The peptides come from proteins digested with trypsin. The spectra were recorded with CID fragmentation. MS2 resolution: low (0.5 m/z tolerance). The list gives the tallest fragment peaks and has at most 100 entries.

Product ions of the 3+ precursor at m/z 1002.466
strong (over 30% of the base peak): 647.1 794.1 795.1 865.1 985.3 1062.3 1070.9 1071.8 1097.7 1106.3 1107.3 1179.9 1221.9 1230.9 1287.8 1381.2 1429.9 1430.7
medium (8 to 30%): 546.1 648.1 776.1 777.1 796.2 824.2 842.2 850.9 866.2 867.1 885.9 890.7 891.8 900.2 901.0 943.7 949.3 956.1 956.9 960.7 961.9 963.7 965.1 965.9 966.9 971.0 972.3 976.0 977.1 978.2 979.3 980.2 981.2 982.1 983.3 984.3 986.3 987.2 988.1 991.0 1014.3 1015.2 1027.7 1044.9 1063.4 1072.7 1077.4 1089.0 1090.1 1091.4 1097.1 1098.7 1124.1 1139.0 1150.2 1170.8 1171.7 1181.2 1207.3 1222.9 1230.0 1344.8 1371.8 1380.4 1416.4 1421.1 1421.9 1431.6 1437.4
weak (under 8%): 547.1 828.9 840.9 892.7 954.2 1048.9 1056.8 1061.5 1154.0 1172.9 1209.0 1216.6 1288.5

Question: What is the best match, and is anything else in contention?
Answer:
- SHDNTGPDPSWDVEYVEVIAFTDNAVK	99%

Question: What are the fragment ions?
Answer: 546.1: y5; 647.1: y6; 794.1: y7; 865.1: y8; 978.2: y9; 1077.4: y10; 1091.4: y19^2; 850.9: b15^2; 900.2: b16^2; 965.1: b17^2; 1014.3: b18^2; 1070.9: b19^2; 1106.3: b20^2; 1179.9: b21^2; 1230.9: b22^2; 1287.8: b23^2; 1344.8: b24^2; 1380.4: b25^2; 1429.9: b26^2; 777.1: y7-NH3; 980.2: a10; 547.1: y5+i; 648.1: y6+i; 866.2: y8+i; 979.3: y9+i

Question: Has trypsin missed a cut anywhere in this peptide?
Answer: None.

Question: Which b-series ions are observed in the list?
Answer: b15, b16, b17, b18, b19, b20, b21, b22, b23, b24, b25 and b26.